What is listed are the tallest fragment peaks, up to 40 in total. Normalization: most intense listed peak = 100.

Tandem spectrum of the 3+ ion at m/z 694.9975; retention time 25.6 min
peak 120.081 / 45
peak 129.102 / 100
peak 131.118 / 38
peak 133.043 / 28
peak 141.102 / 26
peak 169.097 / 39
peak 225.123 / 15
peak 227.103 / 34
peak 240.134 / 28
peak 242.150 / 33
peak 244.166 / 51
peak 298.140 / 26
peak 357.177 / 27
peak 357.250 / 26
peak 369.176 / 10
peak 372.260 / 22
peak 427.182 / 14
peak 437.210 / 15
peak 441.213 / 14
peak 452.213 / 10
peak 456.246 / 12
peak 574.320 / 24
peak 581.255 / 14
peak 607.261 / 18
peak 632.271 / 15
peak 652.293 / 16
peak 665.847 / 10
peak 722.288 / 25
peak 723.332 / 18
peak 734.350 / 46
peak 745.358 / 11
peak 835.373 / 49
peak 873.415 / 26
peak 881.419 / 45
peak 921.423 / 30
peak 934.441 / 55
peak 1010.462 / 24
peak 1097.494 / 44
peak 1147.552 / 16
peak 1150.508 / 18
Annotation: 244.17 is y2, 372.26 is y3, 574.32 is y5, 734.35 is y6, 881.42 is y7, 441.21 is y7^2, 1010.46 is y8, 1097.49 is y9, 921.42 is y15^2, 242.15 is b2, 873.42 is b7, 437.21 is b7^2, 129.10 is y1-18, 225.12 is b2-17, 357.18 is internal QDL, 120.08 is imm F, 133.04 is imm C(cam)
Top hit: LQKEMQDLSEFC[+57.0215]SDKPK
Reliability: very high
Alternatives: none close
Mods: carbamidomethylation on C12
Chemical formula: C88H143N23O31S2
Calculated monoisotopic mass: 2081.9762 Da
Explained intensity: 53%
Cleavages seen: 9 of 16
From protein: PAT complex subunit CCDC47 (CCDC47, Q96A33)
Taxon: Homo sapiens
Neutral mass: 2081.971 Da
Order taken from the database: L1-Q2, K3-D7, S13-D14, P16-K17

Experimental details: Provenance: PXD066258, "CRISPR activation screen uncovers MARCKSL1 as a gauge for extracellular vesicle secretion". The origin of the sample is Homo sapiens. Proteins were proteolysed with trypsin. Fragmentation used: HCD.